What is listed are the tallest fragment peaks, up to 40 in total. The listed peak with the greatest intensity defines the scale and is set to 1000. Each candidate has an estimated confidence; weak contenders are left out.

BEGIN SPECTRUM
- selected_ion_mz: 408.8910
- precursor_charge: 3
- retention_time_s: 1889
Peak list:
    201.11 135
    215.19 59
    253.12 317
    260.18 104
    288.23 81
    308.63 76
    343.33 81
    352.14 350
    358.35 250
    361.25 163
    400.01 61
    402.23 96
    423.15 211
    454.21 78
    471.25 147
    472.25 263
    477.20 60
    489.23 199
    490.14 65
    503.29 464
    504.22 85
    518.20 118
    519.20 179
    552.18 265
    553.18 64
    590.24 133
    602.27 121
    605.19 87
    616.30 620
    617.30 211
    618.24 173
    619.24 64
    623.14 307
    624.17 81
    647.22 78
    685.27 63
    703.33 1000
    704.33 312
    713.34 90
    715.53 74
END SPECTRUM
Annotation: 260.18 y2; 361.25 y3; 489.23 y4; 602.27 y5; 402.23 y7^2+; 253.12 b2; 352.14 b3; 423.15 b4; 552.18 b5; 623.14 b6; 471.25 y4-H2O; 472.25 y4-NH3; 605.19 b6-H2O; 490.14 y4 iso1; 553.18 b5 iso1; 624.17 b6 iso1
ID: DHVAEALQTLK (firm)
Formula: C53H89N15O18 | Calculated mass: 1223.6510 Da | Mass error: +0.1 ppm | Bond coverage: 8 of 10 | Protein match: Peroxiredoxin Bcp (ygaF, Q796Y8) | Organism: Bacillus subtilis

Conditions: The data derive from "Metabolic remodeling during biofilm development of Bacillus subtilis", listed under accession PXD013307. The material is from Bacillus subtilis subsp. subtilis NCIB 3610 = ATCC 6051 = DSM 10. The proteins were cleaved with trypsin. These are HCD spectra. Fragment masses are of low resolution, good to about 0.5 m/z.